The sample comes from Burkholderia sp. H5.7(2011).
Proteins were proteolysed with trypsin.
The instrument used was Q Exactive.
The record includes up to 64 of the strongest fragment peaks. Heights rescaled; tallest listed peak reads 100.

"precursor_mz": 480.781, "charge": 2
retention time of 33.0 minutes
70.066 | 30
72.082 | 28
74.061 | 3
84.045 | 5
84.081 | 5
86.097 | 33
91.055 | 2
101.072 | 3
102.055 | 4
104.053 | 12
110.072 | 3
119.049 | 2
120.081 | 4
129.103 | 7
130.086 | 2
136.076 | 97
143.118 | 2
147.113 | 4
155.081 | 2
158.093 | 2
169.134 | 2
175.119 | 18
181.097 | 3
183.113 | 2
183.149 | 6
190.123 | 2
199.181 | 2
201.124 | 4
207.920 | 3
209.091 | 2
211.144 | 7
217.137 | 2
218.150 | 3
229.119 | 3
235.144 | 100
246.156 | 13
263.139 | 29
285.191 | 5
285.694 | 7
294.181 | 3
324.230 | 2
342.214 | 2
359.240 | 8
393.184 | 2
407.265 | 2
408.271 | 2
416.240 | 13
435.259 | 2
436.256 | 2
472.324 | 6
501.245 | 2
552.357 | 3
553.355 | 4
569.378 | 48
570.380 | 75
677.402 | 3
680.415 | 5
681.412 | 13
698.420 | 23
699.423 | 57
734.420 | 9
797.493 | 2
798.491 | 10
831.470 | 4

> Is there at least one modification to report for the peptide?
Negative.

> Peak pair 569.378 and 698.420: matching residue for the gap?
That is a gap of 129.042, so it matches glutamate (E) (residue mass 129.043).

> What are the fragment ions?
y1+ +R (175.119), y2+ +A (246.156), y3+ +L (359.240), y4+ +L (472.324), y5+ +P (569.378), y5++ (285.191), y6+ +E (698.420), y7+ +V (797.493), b2+ +YV (263.139), y1-NH3+ (158.093), y3-NH3+ (342.214), y6-H2O+ (680.415), a2+ (235.144), PL-CO internal (183.149), VE-CO internal (201.124), PL internal (211.144), VE internal (229.119), PLL internal (324.230), P immonium (70.066), V immonium (72.082), E-H2O immonium (84.045), L/I immonium (86.097), E immonium (102.055), Y immonium (136.076)

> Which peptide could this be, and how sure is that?
YVEPLLAR
P(correct): 99%

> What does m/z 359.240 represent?
The identity of the m/z 359.240 peak is y3+: the last 3 residues (LAR), charge 1+.

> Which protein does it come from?
Choline dehydrogenase (WJ35_21685, A0A1B4LKN5, Burkholderia ubonensis), residues 191 to 198.

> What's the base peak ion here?
Peak m/z 235.144 -> a2+: the first 2 residues (YV), charge 1+, minus CO.

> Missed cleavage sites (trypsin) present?
Missed sites: 0.